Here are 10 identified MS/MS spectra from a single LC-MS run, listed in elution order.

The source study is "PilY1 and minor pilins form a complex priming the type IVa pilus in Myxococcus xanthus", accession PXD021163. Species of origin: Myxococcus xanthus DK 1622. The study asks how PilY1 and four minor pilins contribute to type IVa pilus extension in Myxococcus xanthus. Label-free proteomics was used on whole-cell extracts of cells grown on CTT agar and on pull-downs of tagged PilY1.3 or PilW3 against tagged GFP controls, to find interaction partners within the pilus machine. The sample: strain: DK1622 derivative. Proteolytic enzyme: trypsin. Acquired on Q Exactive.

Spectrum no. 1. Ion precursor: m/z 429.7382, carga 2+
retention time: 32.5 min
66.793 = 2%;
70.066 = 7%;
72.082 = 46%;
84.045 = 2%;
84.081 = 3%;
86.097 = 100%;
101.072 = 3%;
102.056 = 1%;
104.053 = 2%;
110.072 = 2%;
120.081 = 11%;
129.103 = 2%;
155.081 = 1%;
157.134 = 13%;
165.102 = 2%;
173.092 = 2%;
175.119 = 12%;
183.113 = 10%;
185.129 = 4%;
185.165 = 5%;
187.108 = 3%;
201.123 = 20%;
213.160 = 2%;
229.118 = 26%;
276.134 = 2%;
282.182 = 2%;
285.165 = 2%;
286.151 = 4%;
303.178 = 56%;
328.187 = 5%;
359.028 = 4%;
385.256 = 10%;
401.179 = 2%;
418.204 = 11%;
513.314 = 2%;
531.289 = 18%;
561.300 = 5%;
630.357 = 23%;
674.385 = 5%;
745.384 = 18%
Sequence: LDVLDQR 0.99
Ions assigned:
- imm(L/I), 86.097
- y2, 303.178
- imm(V), 72.082
- b2, 229.118
- y5, 630.357
- a2, 201.123
- y6, 745.384
- y4, 531.289
- y1, 175.119
- y3, 418.204
- b3, 328.187
- internal VL-CO, 185.165
- y2-NH3, 286.151
- imm(Q), 101.072
- y3-NH3, 401.179
- internal VL, 213.160
- y2-H2O, 285.165
- imm(Q-NH3), 84.045

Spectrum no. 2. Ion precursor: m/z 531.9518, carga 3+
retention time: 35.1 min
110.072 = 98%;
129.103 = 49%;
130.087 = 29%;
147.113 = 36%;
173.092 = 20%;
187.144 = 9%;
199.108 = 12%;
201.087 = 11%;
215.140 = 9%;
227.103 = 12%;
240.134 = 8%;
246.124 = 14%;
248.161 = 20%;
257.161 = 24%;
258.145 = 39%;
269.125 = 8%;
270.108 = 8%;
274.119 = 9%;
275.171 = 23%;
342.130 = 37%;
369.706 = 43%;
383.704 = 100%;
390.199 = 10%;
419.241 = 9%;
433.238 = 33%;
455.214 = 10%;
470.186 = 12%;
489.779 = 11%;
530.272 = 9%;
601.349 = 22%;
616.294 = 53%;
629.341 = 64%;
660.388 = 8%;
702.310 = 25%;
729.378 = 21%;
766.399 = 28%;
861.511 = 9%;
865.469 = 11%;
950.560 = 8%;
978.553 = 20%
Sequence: ERPFVHVLPEDQK 0.99
Ions assigned:
- b6++, 383.704
- imm(H), 110.072
- b5, 629.341
- y5, 616.294
- y1-H2O, 129.103
- y2-NH3, 258.145
- internal PED, 342.130
- y1, 147.113
- b7++, 433.238
- y1-NH3, 130.087
- b6, 766.399
- y2-H2O, 257.161
- y2, 275.171
- a5, 601.349
- y6, 729.378
- b8, 978.553
- internal PE, 227.103
- internal PE-CO, 199.108
- internal PEDQ, 470.186
- b8++, 489.779
- b7, 865.469
- y3, 390.199
- internal LPED, 455.214
- b4, 530.272
- b2-NH3, 269.125
- a8, 950.560

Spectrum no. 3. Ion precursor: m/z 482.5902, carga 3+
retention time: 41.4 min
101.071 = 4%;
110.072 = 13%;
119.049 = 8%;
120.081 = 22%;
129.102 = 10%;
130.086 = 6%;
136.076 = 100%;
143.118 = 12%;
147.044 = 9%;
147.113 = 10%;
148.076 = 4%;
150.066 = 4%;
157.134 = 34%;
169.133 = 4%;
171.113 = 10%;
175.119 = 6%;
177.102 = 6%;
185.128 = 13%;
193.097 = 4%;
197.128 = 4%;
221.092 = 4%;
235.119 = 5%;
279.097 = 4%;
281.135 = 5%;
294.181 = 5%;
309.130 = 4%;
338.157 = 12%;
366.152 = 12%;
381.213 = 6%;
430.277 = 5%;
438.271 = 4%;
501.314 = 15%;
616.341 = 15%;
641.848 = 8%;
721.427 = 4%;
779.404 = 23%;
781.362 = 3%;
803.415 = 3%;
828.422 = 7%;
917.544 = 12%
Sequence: YGGGGHPVVAAVSFK 0.99
Ions assigned:
- imm(Y), 136.076
- imm(F), 120.081
- imm(H), 110.072
- y9, 917.544
- internal VA-CO, 143.118
- y1-H2O, 129.102
- y1, 147.113
- internal VA, 171.113
- y14++, 641.848
- y3, 381.213
- y1-NH3, 130.086
- internal HP, 235.119
- y2, 294.181
- internal PV-CO, 169.133
- b2, 221.092
- a2, 193.097
- internal PVVAA, 438.271
- y7, 721.427
- internal PV, 197.128
- internal GGGH, 309.130

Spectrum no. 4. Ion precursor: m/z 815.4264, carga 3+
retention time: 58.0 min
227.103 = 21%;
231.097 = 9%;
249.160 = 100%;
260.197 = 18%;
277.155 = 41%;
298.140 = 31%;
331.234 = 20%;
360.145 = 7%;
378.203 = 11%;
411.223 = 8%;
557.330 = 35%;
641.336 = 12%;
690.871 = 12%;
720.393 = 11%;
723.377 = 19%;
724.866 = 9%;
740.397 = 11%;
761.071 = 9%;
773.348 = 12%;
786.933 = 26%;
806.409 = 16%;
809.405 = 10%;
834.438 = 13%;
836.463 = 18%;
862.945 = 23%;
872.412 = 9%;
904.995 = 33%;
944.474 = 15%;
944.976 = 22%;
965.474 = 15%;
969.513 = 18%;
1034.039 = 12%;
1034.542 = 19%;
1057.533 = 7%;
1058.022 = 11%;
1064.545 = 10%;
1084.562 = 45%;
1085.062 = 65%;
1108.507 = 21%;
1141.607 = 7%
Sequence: YLTEEHVGRPVVVMNYPEAIK 0.99
Ions assigned:
- a2, 249.160
- y19++ isotope, 1085.062
- y19++, 1084.562
- b2, 277.155
- y5, 557.330
- y16++, 904.995
- internal PEA, 298.140
- y14++, 786.933
- b15++, 862.945
- b16++ isotope, 944.976
- internal PE, 227.103
- y3, 331.234
- y19+++, 723.377
- y18++ isotope, 1034.542
- y2, 260.197
- y15++, 836.463
- y17++, 969.513
- y8, 965.474
- b16++, 944.474
- y7, 834.438
- y18++, 1034.039
- b6, 773.348
- b12++, 690.871
- b11++, 641.336
- y6, 720.393
- b13++, 740.397
- b3, 378.203
- y9, 1064.545
- y20+++, 761.071
- b7, 872.412
- internal TE, 231.097
- internal PEAI, 411.223
- b18++, 1057.533

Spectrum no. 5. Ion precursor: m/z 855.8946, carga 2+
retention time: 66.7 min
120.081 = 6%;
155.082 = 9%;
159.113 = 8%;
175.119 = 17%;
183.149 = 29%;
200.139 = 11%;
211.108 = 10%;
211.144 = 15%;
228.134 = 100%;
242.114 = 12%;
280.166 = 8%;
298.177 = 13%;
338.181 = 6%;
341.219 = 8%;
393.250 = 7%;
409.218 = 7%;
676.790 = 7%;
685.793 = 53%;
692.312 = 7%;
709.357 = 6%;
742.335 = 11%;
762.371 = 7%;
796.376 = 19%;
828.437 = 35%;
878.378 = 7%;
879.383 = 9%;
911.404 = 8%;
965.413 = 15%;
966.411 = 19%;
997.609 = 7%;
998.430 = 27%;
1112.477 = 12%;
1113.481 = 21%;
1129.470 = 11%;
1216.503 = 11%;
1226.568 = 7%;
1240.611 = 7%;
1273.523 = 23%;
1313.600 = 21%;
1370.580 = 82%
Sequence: INLPGSMSDSNWAYR 0.90
Ions assigned:
- b2, 228.134
- y12, 1370.580
- y12++, 685.793
- internal LP-CO, 183.149
- y8, 998.430
- y11, 1273.523
- y6, 796.376
- y1, 175.119
- internal LP, 211.144
- internal PGS, 242.114
- y13++, 742.335
- a2, 200.139
- y10, 1216.503
- y9, 1129.470
- b2-NH3, 211.108
- internal PG, 155.082
- y7, 911.404
- b3, 341.219
- y5-NH3, 692.312
- y12-H2O++, 676.790
- y3, 409.218
- y2, 338.181

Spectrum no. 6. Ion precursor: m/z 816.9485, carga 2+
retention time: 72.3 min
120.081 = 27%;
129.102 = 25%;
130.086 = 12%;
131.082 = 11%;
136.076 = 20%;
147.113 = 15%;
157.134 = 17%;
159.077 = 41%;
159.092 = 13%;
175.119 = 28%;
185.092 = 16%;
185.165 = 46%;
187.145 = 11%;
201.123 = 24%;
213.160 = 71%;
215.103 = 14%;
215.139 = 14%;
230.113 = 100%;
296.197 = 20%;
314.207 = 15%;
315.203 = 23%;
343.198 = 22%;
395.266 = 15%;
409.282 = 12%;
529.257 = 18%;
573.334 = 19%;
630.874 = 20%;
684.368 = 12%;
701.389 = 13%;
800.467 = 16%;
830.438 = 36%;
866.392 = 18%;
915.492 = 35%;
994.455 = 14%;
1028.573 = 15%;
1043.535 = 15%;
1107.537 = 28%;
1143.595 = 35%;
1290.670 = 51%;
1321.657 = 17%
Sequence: VLVTLLQTM[+15.9949]QDLDK 0.90
Ions assigned:
- b2, 213.160
- a2, 185.165
- y9, 1107.537
- y1-H2O, 129.102
- internal LQT, 343.198
- internal LVT-H2O, 296.197
- y7, 866.392
- y11, 1321.657
- y1, 147.113
- b4-H2O, 395.266
- y9-CH4SO, 1043.535
- internal LVT, 314.207
- y8, 994.455
- y1-NH3, 130.086

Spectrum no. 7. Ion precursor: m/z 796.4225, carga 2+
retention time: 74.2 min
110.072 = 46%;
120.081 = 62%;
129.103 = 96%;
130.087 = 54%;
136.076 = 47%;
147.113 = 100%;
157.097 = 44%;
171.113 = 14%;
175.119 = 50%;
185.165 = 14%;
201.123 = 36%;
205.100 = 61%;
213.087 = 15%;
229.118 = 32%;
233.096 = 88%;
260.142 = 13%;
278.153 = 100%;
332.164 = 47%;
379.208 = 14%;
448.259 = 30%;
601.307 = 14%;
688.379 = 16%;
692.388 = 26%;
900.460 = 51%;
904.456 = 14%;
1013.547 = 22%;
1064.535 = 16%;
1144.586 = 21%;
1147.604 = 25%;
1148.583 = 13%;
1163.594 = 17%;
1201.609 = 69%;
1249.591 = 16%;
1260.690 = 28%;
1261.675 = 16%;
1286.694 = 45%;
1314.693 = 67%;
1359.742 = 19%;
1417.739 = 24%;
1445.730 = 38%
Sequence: TMVISRPDLMGLMK 0.99
Ions assigned:
- y1, 147.113
- y2, 278.153
- y1-H2O, 129.103
- b2, 233.096
- b11, 1201.609
- b12, 1314.693
- a2, 205.100
- y1-NH3, 130.087
- b8, 900.460
- b3, 332.164
- a12, 1286.694
- b13, 1445.730
- internal IS, 201.123
- internal DL, 229.118
- y4, 448.259
- y11, 1260.690
- y6, 692.388
- y10, 1147.604
- a13, 1417.739
- b9, 1013.547
- b10, 1144.586
- y12, 1359.742
- b6, 688.379
- internal PD, 213.087
- y8, 904.456
- internal GL, 171.113
- b11++, 601.307
- y2-H2O, 260.142

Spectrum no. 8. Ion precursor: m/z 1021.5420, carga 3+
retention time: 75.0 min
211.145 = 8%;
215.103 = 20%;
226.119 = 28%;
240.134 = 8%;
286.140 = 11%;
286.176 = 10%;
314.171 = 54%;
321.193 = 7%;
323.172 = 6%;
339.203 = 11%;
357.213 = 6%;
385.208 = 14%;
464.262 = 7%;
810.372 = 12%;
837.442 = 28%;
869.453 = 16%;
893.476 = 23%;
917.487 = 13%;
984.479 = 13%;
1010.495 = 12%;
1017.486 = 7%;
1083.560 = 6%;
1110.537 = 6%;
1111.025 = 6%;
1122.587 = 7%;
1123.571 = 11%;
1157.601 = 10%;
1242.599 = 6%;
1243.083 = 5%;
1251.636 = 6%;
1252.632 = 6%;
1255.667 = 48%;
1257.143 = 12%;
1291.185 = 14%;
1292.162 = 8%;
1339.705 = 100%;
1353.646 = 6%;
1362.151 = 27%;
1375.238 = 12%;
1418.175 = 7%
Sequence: VDVAPAPVAATRPGLAPTTGHVDYLEAAFR 0.90
Ions assigned:
- y26++, 1339.705
- b3, 314.171
- y24++, 1255.667
- b2, 215.103
- y7, 869.453
- y25++, 1291.185
- b4, 385.208
- y8, 984.479
- y27++, 1375.238
- internal DVA, 286.140
- y22++, 1157.601
- a3, 286.176
- internal APA, 240.134
- y4, 464.262
- a4, 357.213
Probably mixed in: IPQPAATYSVVGNMNEHQLSIGESTFGGR, 3+, precursor 1020.83. Ions: b2 211.145, b3 339.203, y8 810.372, y10 1010.495, y11 1123.571, y12 1251.636

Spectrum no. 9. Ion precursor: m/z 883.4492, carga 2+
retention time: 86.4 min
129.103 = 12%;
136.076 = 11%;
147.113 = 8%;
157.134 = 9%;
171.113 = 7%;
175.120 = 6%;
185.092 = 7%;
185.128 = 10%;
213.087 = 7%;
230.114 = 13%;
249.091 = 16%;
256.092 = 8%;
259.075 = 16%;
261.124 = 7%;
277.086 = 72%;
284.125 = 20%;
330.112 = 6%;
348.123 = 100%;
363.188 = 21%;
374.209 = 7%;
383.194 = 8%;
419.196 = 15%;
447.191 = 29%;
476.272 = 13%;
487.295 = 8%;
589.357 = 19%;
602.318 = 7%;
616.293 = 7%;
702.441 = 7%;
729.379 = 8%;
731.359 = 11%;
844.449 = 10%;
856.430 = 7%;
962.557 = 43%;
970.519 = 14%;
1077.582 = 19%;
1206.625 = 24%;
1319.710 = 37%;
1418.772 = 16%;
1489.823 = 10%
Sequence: M[+15.9949]EAVLEDPYILISEK 0.99
Ions assigned:
- b3, 348.123
- b2, 277.086
- y8, 962.557
- y11, 1319.710
- b4, 447.191
- y10, 1206.625
- y3, 363.188
- b3-CH4SO, 284.125
- y5, 589.357
- y9, 1077.582
- a2, 249.091
- b2-H2O, 259.075
- y12, 1418.772
- a4, 419.196
- y4, 476.272
- y1-H2O, 129.103
- imm(Y), 136.076
- y13, 1489.823
- y1, 147.113
- internal PYIL, 487.295
- b4-CH4SO, 383.194
- internal PY, 261.124
- internal PYI, 374.209
- internal AV, 171.113
- y6, 702.441
- b2-CH4SO, 213.087
- b3-H2O, 330.112

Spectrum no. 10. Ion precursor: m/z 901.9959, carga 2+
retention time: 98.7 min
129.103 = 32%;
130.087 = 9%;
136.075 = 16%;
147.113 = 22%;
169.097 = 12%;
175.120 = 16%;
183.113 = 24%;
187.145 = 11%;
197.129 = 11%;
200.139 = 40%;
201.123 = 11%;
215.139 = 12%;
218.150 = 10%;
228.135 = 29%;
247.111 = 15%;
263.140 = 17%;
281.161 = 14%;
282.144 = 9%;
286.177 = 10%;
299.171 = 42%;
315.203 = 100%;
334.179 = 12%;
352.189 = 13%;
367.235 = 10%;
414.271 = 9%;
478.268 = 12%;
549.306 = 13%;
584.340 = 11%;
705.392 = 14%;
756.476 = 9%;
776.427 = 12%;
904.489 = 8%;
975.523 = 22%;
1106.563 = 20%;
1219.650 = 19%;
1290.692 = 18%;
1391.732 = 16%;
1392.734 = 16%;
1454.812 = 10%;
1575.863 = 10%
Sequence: QVALTALMAQAGSFVPAK 0.99
Ions assigned:
- y3, 315.203
- b3, 299.171
- a2, 200.139
- y1-H2O, 129.103
- b2, 228.135
- y10, 975.523
- y1, 147.113
- y11, 1106.563
- y12, 1219.650
- y13, 1290.692
- y14 isotope, 1392.734
- y14, 1391.732
- b3-H2O, 281.161
- y7, 705.392
- internal LT, 215.139
- internal SFV, 334.179
- y8, 776.427
- internal PA, 169.097
- b6, 584.340
- internal VP, 197.129
- internal LT-CO, 187.145
- y2-NH3, 201.123
- y2, 218.150
- y16, 1575.863
- internal ALT, 286.177
- y4, 414.271
- y1-NH3, 130.087
- b3-NH3, 282.144
- y9, 904.489